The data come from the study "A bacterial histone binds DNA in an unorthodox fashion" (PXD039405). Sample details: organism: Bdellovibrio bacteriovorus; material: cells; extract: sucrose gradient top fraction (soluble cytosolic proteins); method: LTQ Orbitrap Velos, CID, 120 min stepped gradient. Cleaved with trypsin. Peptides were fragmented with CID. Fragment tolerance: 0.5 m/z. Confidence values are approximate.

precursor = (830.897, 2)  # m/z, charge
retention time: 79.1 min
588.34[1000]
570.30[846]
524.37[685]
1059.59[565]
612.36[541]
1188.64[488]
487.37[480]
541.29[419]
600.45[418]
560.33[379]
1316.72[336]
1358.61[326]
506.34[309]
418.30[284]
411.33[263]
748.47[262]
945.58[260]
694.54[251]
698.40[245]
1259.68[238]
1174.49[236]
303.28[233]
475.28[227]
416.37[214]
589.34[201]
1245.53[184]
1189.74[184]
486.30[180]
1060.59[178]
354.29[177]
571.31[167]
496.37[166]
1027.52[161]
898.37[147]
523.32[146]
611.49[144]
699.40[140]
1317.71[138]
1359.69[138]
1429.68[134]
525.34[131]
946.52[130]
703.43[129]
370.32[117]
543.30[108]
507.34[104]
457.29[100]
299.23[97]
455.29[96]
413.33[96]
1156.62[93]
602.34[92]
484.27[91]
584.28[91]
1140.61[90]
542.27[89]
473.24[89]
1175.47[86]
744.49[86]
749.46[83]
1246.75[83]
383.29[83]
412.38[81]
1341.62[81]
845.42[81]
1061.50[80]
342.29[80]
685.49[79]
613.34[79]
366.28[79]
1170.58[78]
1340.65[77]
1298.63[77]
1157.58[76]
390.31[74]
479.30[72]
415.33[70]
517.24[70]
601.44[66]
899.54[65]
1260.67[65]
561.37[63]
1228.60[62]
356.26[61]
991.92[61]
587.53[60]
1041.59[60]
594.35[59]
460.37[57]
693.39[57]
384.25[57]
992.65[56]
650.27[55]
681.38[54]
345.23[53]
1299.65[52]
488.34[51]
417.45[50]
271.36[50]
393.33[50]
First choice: SDAAGAENETDIAIAGR, confident, 99%
Elemental formula: C66H109N21O29 | Theoretical neutral mass: 1659.7700 Da | Explained intensity: 40% | Bonds covered: 12 of 16 | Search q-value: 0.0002 | Species: Bdellovibrio bacteriovorus | Observed mass: 1659.779 Da
Ions assigned:
  1059.59 y10
  1188.64 y11
  487.37 y5
  600.45 y6
  1316.72 y13
  1358.61 b14
  945.58 y9
  694.54 y14++
  698.40 y7-NH3 or b8-H2O
  1259.68 y12
  1174.49 b12
  303.28 y3
  416.37 y4
  1245.53 b13
  1189.74 y11 isotope
  1060.59 y10 isotope
  1317.71 y13 isotope
  1359.69 b14 isotope
  1429.68 b15
  455.29 b6-H2O
  1156.62 b12-H2O
  602.34 b7
  584.28 b7-H2O
  473.24 b6
  1175.47 b12 isotope
  1341.62 b14-NH3
  845.42 b9
  685.49 y14-H2O++
  1170.58 y11-H2O
  1340.65 b14-H2O
  1298.63 y13-H2O
  601.44 y6 isotope
  1260.67 y12 isotope
  1228.60 b13-NH3
  1041.59 y10-H2O
  345.23 b4
  488.34 y5 isotope
  417.45 y4 isotope